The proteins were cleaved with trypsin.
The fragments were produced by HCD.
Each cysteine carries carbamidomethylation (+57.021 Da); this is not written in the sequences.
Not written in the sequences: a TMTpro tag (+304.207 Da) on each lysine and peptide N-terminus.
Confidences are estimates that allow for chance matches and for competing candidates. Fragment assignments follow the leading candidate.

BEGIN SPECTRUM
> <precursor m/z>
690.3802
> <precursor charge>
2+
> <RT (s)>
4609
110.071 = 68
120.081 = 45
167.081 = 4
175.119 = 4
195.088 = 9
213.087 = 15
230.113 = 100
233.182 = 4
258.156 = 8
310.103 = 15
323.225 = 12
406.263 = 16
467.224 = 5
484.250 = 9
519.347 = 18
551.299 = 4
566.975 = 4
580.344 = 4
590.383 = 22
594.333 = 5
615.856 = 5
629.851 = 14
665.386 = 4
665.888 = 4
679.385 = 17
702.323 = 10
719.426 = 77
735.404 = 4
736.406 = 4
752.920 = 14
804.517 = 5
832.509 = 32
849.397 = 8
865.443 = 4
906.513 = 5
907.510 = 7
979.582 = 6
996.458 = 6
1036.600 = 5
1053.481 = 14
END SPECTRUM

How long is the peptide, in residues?
Its length is 10 residues.

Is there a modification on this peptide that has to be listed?
None.

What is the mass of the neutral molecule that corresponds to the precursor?
Mass (neutral) 1378.746 Da, computed as (m/z − 1.00728) × 2.

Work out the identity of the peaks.
230.113 y2, 406.263 b1, 519.347 b2, 590.383 b3, 719.426 b4, 832.509 b5, 979.582 b6, 1036.600 b7, 213.087 y2-NH3, 804.517 a5, 120.081 immonium F

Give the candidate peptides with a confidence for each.
TIAEIFGNPN
How sure: high

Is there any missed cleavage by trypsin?
No, none.

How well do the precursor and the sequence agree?
Against the calculated m/z of 690.3781, the error is +3.0 ppm.

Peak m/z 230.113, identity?
The peak at m/z 230.113 belongs to y2, i.e. the last 2 residues (PN), charge 1+.

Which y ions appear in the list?
y2.